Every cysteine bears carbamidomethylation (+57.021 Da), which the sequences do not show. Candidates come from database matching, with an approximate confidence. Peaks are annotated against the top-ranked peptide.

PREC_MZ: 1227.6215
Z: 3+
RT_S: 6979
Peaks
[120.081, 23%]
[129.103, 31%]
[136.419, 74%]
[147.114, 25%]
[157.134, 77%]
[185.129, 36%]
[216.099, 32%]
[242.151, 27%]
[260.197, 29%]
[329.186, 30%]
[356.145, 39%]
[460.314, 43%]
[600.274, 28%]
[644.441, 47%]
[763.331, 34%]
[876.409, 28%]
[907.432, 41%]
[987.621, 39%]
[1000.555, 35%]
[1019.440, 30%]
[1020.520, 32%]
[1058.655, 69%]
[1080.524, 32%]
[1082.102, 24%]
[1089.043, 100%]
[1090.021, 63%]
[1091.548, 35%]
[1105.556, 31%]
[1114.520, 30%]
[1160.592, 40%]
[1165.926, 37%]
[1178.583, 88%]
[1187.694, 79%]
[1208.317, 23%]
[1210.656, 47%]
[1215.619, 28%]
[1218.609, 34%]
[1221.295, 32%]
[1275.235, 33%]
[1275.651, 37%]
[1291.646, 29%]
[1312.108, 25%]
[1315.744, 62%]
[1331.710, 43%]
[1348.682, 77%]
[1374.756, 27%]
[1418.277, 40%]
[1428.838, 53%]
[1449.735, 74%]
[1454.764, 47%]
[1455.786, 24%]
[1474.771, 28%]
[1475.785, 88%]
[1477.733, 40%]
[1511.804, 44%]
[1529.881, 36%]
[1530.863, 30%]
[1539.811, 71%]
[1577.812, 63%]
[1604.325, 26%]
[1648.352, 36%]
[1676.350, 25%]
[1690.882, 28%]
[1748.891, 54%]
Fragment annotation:
  129.10 y1-H2O
  147.11 y1
  157.13 a2
  185.13 b2
  242.15 b3
  260.20 y2
  329.19 b4
  460.31 y4
  644.44 y6
  987.62 y9
  1000.56 y18++
  1019.44 b12
  1058.66 y10
  1082.10 y19++
  1114.52 b13-H2O
  1165.93 y33+++
  1187.69 y11
  1210.66 y21++
  1221.30 precursor-H2O+++
  1315.74 y12
  1374.76 y24++
  1418.28 y25++
  1428.84 y13
  1475.79 y26++
  1529.88 y14
  1539.81 y28++
  1604.33 y29++
  1676.35 y31++
Proposed sequence: AIGSGSEGADSSLQEQYNKDLTLQEAETIALSILK as its M+1 isotope
ID confidence: fairly high, 90%
Could also be: -
Elemental formula: C157H259N41O60
Neutral mass: 3679.843 Da (M+1 peak)
Residues the ladder does not order: A1-I2, G5-S6, G8-A9, L13-Q14, E15-Q16, N18-L21, E27-I29, A30-L31, S32-I33

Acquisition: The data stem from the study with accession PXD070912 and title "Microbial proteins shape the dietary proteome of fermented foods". Metaproteomic survey of 17 fermented foods, each analysed in triplicate, to measure how much microbial protein contributes to the food proteome. This subset holds three tempeh runs. Conditions of this sample: material: tempeh; extract: SDS lysate, S-Trap tryptic peptides. The peptides result from digestion with trypsin. Measured on Orbitrap Exploris 480 (HCD).